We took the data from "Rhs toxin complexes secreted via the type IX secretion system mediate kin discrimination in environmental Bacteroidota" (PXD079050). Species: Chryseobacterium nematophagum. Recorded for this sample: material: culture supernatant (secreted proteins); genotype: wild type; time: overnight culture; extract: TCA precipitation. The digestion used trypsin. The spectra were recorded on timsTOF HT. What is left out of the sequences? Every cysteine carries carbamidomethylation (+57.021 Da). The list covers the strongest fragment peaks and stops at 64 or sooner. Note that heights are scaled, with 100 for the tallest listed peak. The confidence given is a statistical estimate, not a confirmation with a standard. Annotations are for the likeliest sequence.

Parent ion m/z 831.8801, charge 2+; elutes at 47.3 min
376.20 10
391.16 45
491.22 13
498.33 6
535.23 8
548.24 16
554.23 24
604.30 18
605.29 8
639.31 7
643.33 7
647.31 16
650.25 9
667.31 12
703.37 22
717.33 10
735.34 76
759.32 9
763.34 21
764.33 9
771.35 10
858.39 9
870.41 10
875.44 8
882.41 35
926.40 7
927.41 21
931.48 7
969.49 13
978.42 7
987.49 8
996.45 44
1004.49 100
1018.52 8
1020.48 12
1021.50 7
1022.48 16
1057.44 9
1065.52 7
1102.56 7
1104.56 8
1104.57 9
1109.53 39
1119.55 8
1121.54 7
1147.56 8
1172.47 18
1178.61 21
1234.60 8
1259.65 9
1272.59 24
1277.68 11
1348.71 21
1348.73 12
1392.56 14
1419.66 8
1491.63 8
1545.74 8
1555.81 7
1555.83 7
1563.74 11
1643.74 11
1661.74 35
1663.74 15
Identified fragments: y7 = 735.34; y8 = 882.41; y9 = 996.45; y10 = 1109.53; y11 = 1272.59; y12 = 1419.66; b3 = 391.16; b4 = 554.23; b5 = 667.31; y7-18 = 717.33; b6-18 = 763.34; b6-17 = 764.33; a5 = 639.31
Rank 1: NEFYINFPSN[Deamidated]TMGK
Match confidence: leaning